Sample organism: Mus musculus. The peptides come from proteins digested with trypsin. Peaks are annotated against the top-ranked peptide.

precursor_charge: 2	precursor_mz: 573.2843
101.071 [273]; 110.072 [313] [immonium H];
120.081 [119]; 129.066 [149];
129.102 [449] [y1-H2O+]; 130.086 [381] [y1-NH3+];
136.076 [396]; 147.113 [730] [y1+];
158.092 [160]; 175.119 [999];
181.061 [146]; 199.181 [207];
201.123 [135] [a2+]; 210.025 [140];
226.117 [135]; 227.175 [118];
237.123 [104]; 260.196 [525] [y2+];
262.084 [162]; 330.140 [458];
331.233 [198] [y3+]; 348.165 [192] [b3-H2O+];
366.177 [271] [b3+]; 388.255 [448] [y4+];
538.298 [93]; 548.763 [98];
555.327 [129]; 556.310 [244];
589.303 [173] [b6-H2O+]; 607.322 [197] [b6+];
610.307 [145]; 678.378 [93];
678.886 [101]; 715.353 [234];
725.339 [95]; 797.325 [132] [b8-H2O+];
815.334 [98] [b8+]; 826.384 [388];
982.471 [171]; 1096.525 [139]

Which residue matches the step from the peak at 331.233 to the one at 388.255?
The gap comes to 57.022. The residue that fits is glycine (G), residue mass 57.021.

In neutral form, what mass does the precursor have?
Applying (m/z − 1.00728) × 2 yields 1144.554 Da.

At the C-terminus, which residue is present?
It is lysine (K).

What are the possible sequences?
EVHLGAC(+47.98)GALK
Probability: 90%
Could also be: none in contention

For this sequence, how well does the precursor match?
m/z (calc) = 573.2846; error = -0.5 ppm.